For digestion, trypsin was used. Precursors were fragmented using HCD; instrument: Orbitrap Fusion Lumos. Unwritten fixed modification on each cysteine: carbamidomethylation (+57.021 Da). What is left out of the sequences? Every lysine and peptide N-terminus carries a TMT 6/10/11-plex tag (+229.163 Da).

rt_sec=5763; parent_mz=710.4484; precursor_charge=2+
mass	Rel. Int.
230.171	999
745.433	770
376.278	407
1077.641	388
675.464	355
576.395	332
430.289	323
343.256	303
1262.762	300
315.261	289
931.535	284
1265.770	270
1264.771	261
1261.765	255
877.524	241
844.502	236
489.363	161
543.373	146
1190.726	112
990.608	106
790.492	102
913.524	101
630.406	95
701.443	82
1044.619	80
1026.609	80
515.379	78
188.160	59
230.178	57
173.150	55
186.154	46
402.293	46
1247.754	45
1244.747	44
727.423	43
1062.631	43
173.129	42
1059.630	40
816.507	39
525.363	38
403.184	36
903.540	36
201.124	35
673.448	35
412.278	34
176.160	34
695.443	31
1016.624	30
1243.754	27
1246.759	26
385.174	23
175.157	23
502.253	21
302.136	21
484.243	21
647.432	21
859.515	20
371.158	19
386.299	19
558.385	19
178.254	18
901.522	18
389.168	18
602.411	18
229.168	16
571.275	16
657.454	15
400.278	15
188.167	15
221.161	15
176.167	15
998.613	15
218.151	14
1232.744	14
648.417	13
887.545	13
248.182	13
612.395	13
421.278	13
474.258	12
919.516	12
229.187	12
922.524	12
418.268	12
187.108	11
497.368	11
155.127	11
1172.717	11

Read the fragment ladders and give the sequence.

Precursor m/z 710.4484 at 2+ works out to 1418.882 Da neutral mass.

The y ladder begins at 19.018 (water plus a proton) and is read from the C-terminus:
y1 376.278: +357.260 = K(+229.16)
y2 489.363: +113.085 = L/I
y3 576.395: +87.032 = S
y4 675.464: +99.069 = V
y5 790.492: +115.028 = D
y6 877.524: +87.032 = S
y7 990.608: +113.084 = L/I
y8 1077.641: +87.033 = S
Remainder from the last y ion to MH+: 342.25 = L/I with the terminal +229.16

b ions, from the N-terminus, starting at a proton (1.007):
b1 343.256: +342.249 = L/I with the terminal +229.16
b2 430.289: +87.033 = S
b3 543.373: +113.084 = L/I
b4 630.406: +87.033 = S
b5 745.433: +115.027 = D
b6 844.502: +99.069 = V
b7 931.535: +87.033 = S
b8 1044.619: +113.084 = L/I
Spacing between the final b ion and MH+ minus water: 357.26 = K(+229.16)

Result: ISLSDVSIK, 1418.875 Da (calculated). Telling L from I takes more than these masses.

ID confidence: 0.99
Matched peaks:
* 376.278 = y(1) +K
* 489.363 = y(2) +I
* 576.395 = y(3) +S
* 675.464 = y(4) +V
* 790.492 = y(5) +D
* 877.524 = y(6) +S
* 990.608 = y(7) +L
* 1077.641 = y(8) +S
* 343.256 = b(1) +I
* 430.289 = b(2) +S
* 543.373 = b(3) +L
* 630.406 = b(4) +S
* 745.433 = b(5) +D
* 844.502 = b(6) +V
* 931.535 = b(7) +S
* 1044.619 = b(8) +I
* 558.385 = y(3)-H2O
* 657.454 = y(4)-H2O
* 859.515 = y(6)-H2O
* 1059.630 = y(8)-H2O
* 412.278 = b(2)-H2O
* 525.363 = b(3)-H2O
* 612.395 = b(4)-H2O
* 727.423 = b(5)-H2O
* 913.524 = b(7)-H2O
* 1026.609 = b(8)-H2O
* 315.261 = a(1)
* 402.293 = a(2)
* 515.379 = a(3)
* 602.411 = a(4)
* 816.507 = a(6)
* 903.540 = a(7)
* 1016.624 = a(8)
* 701.443 = prec-H2O²⁺
* 173.129 = internal SL-CO
* 187.108 = internal VS
* 201.124 = internal SL
* 302.136 = internal SDV
* 389.168 = internal SDVS
* 403.184 = internal SLSD
* 230.171 = cleaved tag